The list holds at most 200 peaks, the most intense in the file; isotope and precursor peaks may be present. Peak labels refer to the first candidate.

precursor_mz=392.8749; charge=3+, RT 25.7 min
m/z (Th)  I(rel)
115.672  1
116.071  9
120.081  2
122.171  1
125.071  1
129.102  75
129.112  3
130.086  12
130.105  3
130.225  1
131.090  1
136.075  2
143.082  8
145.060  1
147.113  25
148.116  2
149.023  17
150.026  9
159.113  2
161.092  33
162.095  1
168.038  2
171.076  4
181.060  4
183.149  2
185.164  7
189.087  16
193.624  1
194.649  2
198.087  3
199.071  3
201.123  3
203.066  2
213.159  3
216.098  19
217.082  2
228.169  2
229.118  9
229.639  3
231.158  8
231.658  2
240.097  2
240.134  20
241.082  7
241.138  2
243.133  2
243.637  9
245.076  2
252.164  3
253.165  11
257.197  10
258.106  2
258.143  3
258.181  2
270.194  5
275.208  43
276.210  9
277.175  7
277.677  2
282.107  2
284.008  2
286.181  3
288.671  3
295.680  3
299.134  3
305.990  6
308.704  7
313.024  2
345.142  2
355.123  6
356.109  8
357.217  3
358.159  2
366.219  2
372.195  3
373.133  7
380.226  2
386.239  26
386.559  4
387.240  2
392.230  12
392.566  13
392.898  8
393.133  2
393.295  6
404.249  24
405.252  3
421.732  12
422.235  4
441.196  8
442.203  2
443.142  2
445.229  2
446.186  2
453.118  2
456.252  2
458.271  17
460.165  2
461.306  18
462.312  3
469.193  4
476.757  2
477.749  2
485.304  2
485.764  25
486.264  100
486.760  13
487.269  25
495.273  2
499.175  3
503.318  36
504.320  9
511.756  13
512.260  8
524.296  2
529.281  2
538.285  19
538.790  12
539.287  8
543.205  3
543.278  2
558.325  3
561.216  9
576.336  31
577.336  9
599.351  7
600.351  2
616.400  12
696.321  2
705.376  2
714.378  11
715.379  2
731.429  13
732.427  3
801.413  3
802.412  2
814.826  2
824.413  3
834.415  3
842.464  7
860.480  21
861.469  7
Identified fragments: y1 +K 147.113; y2 +K 275.208; y3 +E 404.249; y4 +V 503.318; y4²⁺ 252.164; y5 +L 616.400; y5²⁺ 308.704; y6 +D 731.429; y6²⁺ 366.219; y9²⁺ +SQE 538.285; b2 +TS 189.087; b4 +QE 446.186; b5 +D 561.216; y1-H2O 129.102; y1-NH3 130.086; y2-H2O 257.197; y2-NH3 258.181; y3-H2O 386.239; y3-H2O²⁺ 193.624; y4-H2O 485.304; y7-H2O 842.464; y7-H2O²⁺ 421.732; y8-H2O²⁺ 485.764; y9-H2O²⁺ 529.281; b2-H2O 171.076; b3-H2O 299.134; b5-H2O 543.205; a2 161.092; int(LV-CO) 185.164; int(SQ-H2O) 198.087; int(DL-CO) 201.123; int(LV) 213.159; int(SQ) 216.098; int(ED-CO) 217.082; int(DL) 229.118; int(QE-H2O) 240.097; int(EK-H2O) 240.134; int(ED) 245.076; int(QE) 258.106; int(EK) 258.143; int(SQE) 345.142; int(QED-H2O) 355.123; int(EDL) 358.159; int(QED) 373.133; int(SQED) 460.165; y1-H2O iso1 130.105; y1-NH3 iso1 131.090; y1 iso1 148.116; a2 iso1 162.095; int(EK-H2O) iso1 241.138; y2 iso1 276.210; y3-H2O iso1 387.240; y3 iso1 405.252; y7-H2O²⁺ iso1 422.235; y4 iso1 504.320; y9²⁺ iso1 538.790; y9²⁺ iso2 539.287; y6 iso1 732.427
Candidate peptides:
- TSQEDLVEKK	very high
Calculated monoisotopic mass: 1175.6034 Da
Precursor error: -0.4 ppm
Explained intensity: 51%
Taxon: Homo sapiens

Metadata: Species of origin: Homo sapiens. Peptide fragmentation: HCD.